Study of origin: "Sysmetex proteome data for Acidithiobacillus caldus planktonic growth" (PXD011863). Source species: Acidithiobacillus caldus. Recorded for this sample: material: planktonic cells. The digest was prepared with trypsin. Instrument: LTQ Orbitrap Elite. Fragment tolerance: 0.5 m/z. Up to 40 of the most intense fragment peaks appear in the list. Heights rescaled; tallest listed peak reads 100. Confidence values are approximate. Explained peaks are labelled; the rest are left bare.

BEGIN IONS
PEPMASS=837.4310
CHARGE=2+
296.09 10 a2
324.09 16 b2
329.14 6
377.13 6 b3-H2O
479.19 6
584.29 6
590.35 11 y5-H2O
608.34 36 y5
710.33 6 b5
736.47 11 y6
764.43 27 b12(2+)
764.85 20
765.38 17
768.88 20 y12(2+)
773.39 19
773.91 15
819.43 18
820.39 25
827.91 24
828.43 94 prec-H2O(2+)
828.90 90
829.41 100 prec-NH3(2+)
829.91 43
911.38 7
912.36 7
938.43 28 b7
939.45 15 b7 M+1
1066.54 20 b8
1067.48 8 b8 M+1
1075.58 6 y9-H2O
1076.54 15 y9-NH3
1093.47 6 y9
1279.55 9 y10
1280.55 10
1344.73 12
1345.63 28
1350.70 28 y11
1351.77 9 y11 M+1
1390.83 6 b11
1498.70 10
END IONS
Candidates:
1. HWAWEEVKPQVHK (very strong)
PTMs: none | Protein: Adenosylhomocysteinase (ahcY, A0A1E7YY91) | Residues: 333-345